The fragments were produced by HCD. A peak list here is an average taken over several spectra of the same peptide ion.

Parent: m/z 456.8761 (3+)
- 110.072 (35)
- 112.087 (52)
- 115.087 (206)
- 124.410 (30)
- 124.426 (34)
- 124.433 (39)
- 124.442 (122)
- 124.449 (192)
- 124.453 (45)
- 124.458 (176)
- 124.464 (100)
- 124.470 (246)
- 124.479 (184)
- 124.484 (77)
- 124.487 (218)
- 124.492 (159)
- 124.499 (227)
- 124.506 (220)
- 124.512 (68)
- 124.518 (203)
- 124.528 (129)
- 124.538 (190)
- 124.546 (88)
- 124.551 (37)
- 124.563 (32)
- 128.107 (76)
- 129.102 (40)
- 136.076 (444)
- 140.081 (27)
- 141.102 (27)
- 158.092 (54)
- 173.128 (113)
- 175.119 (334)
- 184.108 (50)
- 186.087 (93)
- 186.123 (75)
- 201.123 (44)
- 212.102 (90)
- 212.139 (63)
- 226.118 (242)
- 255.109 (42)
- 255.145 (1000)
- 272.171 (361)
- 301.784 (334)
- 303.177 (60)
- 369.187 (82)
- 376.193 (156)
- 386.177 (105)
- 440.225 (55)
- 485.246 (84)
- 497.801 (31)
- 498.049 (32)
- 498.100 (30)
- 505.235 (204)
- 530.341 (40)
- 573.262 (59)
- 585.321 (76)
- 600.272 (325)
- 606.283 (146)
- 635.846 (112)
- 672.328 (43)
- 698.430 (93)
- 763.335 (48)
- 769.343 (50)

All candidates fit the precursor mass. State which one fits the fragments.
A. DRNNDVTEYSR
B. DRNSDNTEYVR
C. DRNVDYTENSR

C

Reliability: 0.99
Assigned peaks: 175.119 is y1+, 376.193 is y3+, 505.235 is y4+, 606.283 is y5+, 769.343 is y6+, 386.177 is b3+, 485.246 is b4+, 600.272 is b5+, 763.335 is b6+, 158.092 is y1-NH3+, 255.109 is b2-NH3+, 112.087 is R-NH3 immonium, 136.076 is Y immonium